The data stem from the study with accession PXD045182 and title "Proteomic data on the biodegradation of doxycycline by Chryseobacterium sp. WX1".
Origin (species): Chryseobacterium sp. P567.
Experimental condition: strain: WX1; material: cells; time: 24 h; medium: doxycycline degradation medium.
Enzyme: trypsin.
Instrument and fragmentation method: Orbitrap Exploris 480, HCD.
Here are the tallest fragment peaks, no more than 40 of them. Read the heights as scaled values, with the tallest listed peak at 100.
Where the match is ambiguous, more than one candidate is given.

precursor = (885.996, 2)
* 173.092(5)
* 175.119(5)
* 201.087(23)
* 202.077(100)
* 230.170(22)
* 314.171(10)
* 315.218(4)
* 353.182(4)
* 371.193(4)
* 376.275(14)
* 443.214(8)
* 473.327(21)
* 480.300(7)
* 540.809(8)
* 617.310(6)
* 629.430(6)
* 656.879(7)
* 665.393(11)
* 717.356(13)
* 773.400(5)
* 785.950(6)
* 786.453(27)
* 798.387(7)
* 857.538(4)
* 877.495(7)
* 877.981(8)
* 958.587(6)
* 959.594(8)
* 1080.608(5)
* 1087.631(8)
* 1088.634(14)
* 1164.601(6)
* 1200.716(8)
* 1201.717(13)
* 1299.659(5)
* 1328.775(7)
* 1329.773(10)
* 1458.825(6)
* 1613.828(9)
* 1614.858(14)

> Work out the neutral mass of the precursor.
Taking the proton mass 1.00728 off the m/z and then multiplying by 2 gives 1769.977 Da.

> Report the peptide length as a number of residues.
Number of residues: 13.

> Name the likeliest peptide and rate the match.
1. AELEQLETVERPK[TMT6plex] - almost certain

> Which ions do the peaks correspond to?
201.087 = b2, 230.170 = cleaved tag, 473.327 = y2, 376.275 = y1, 1329.773 = y9 isotope, 314.171 = b3, 1200.716 = y8, 1087.631 = y7, 443.214 = b4, 959.594 = y6 isotope, 1328.775 = y9, 958.587 = y6, 629.430 = y3, 785.950 = y11 2+, 173.092 = a2, 371.193 = int(LEQ), 857.538 = y5, 353.182 = int(LEQ-H2O)

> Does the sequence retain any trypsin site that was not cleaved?
No missed cleavages.

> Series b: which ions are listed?
b2, b3 and b4.

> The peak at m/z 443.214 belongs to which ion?
At m/z 443.214 the ion is b4, which denotes the first 4 residues (AELE), charge 1+.

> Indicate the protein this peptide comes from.
Transcription elongation factor GreA (greA, A0A1Z3W8L1, Chryseobacterium indologenes), residues 15 to 27; the same sequence is also encoded elsewhere (other genes: 1).